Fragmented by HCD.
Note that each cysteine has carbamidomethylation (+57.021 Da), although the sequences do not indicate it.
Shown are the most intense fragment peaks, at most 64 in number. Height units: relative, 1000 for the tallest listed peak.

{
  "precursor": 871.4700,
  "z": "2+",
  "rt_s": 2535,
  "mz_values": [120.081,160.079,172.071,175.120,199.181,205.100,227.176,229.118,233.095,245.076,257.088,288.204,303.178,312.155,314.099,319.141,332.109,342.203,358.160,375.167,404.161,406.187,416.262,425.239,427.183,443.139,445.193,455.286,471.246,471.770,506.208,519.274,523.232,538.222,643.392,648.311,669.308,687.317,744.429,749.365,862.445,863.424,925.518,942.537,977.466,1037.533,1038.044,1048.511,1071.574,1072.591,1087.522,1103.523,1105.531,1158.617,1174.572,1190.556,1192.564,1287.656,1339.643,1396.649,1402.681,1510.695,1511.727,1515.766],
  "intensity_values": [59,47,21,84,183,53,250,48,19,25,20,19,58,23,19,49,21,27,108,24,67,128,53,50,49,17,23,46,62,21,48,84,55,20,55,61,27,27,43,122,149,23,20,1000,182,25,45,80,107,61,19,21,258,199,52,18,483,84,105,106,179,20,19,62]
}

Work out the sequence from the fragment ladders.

With m/z 871.4700 and charge 2+, the precursor has a neutral mass of 1740.925 Da.

Stepping through the y ions from the C-terminus, beginning from water plus a proton (19.018):
y1 175.120: +156.102 = R
y2 288.204: +113.084 = L/I
y3 416.262: +128.058 = Q
y5 643.392: +227.130 = a gap consistent with A + R, or L/I + N, or Q + V
y6 744.429: +101.037 = T
y8 942.537: +198.108 = a gap consistent with P + T
y9 1071.574: +129.037 = E
y10 1158.617: +87.043 = S
y11 1287.656: +129.039 = E
y12 1402.681: +115.025 = D
y13 1515.766: +113.085 = L/I
Beyond the last y ion, up to the whole peptide (MH+): 226.17 = maybe L/I + L/I

b ions: N-terminus first, starting mass one proton (1.007):
b2 227.176: +226.169 = maybe L/I + L/I
b4 455.286: +228.110 = a gap consistent with D + L/I, or E + V, or M + P

Combined: [226.169]LDESE[198.108]T[227.130]QLR. These steps give only the mass of each gap. Each L may be isoleucine.

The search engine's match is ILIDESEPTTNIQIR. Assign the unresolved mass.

226.169: IL, 226.168 by calculation
198.108: PT, 198.100 by calculation
227.130: NI, 227.127 by calculation
Whole peptide: calculated 1740.926 Da, measured 1740.925.

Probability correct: 0.99
Peak identities:
  175.120 y1+
  199.181 a2+
  227.176 b2+
  229.118 internal-ID
  245.076 internal-DE
  288.204 y2+
  314.099 internal-DES-H2O
  332.109 internal-DES
  342.203 internal-LID
  358.160 internal-IDE
  416.262 y3+
  445.193 internal-IDES
  455.286 b4+
  471.246 internal-LIDE
  471.770 y8++
  643.392 y5+
  744.429 y6+
  925.518 y8-NH3+
  942.537 y8+
  1071.574 y9+
  1158.617 y10+
  1287.656 y11+
  1402.681 y12+
  1515.766 y13+